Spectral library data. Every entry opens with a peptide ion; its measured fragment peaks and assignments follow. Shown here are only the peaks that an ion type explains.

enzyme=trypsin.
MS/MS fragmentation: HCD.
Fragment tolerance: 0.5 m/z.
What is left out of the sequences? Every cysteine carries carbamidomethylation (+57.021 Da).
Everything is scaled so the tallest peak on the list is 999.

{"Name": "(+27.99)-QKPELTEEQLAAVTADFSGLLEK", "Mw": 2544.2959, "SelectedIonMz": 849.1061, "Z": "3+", "peaks": [
  {"mz": 157.06, "intensity": 532, "label": "b1+"},
  {"mz": 256.06, "intensity": 597, "label": "b4++"},
  {"mz": 285.27, "intensity": 504, "label": "b2+"},
  {"mz": 492.14, "intensity": 521, "label": "b8++"},
  {"mz": 613.12, "intensity": 548, "label": "b10++"},
  {"mz": 646.35, "intensity": 853, "label": "y6+"},
  {"mz": 793.25, "intensity": 514, "label": "y7+"},
  {"mz": 846.21, "intensity": 523, "label": "y16++"},
  {"mz": 908.48, "intensity": 582, "label": "y8+"},
  {"mz": 1082.49, "intensity": 999, "label": "y20++"},
  {"mz": 1111.40, "intensity": 945, "label": "b9+"},
  {"mz": 1112.38, "intensity": 530, "label": "b9+ iso1"}
]}
Confidence: 0.90